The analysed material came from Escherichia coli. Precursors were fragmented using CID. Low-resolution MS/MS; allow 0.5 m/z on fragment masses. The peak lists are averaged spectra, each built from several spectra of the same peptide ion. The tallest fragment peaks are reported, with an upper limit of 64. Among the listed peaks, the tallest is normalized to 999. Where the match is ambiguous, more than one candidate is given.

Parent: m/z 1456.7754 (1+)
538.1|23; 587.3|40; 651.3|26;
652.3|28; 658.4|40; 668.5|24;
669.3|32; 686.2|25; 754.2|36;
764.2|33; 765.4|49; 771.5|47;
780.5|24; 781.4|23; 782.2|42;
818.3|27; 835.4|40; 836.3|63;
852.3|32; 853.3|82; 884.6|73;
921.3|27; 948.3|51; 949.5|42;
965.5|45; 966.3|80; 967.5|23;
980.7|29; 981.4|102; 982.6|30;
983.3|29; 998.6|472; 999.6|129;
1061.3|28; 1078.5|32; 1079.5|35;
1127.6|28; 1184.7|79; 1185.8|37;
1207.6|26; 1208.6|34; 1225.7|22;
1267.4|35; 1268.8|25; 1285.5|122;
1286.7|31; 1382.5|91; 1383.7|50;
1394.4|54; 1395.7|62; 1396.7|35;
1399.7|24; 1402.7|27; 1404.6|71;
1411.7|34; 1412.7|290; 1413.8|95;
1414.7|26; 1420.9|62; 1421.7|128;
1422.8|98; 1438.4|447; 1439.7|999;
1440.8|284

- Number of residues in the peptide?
  A total of 14 residues.

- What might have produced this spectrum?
  GNTGENLLALLEGR, 99%

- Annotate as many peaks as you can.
    1439.7 precursor-NH3
  998.6 y(9)
  999.6 y(9) iso1
  965.5 b(10)-H2O

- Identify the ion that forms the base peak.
  m/z 1439.7: precursor-NH3, the whole peptide after loss of ammonia.

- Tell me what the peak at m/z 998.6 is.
  Identity of m/z 998.6: y(9) - the last 9 residues (NLLALLEGR), charge 1+.

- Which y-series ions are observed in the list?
  y9.

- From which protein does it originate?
  Small ribosomal subunit protein uS4 (rpsD, P0A7V8), residues 84 to 97.